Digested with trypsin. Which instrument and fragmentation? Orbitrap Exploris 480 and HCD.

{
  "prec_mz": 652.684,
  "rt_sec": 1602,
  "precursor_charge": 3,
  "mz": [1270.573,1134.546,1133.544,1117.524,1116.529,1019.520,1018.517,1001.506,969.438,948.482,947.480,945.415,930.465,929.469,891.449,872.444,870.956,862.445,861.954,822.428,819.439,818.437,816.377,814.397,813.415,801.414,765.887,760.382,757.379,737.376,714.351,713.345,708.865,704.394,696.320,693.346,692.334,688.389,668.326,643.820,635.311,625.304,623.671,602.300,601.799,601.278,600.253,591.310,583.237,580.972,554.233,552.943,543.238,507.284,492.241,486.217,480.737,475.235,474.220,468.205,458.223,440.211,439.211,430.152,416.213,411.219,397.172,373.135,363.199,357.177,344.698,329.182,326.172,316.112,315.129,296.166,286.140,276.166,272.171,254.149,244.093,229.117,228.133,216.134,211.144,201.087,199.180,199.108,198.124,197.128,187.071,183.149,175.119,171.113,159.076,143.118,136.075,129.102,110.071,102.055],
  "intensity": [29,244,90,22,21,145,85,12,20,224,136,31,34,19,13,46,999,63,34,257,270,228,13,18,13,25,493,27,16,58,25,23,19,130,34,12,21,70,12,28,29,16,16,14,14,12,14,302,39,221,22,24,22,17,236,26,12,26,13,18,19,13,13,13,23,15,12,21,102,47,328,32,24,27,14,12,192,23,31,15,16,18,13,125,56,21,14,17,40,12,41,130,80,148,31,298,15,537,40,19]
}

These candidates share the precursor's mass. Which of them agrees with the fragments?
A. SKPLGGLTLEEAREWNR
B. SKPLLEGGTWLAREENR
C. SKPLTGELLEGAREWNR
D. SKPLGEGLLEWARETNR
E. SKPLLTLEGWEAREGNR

The answer is A, SKPLGGLTLEEAREWNR. Matched fragment ions of the b and y series: 11 for A, 6 for B, 9 for C, 7 for D and 8 for E.

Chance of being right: 99%
Identified fragments: 102.06: immonium E, 175.12: y_1, 198.12: b_2-H2O, 199.11: b_2-NH3, 216.13: b_2, 228.13: internal LGG, 329.18: internal GGLT, 416.21: y_6²⁺, 480.74: y_7²⁺, 580.97: y_15³⁺, 601.80: y_9²⁺, 602.30: y_9²⁺ iso1, 623.67: y_16³⁺, 708.87: y_11²⁺, 737.38: y_12²⁺, 757.38: y_13-NH3²⁺, 760.38: y_5, 765.89: y_13²⁺, 813.42: y_6-H2O, 814.40: y_6-NH3, 822.43: y_14²⁺, 861.95: y_15-H2O²⁺, 862.45: y_15-NH3²⁺, 870.96: y_15²⁺
Likely co-fragmented peptide: GLDAENLVESTR, charge 2, m/z 652.33; its peaks: 171.11: b_2, 276.17: y_2, 286.14: b_3, 357.18: b_4, 363.20: y_3, 486.22: b_5, 492.24: y_4, 591.31: y_5, 704.39: y_6, 713.35: b_7, 818.44: y_7, 947.48: y_8, 1018.52: y_9, 1133.54: y_10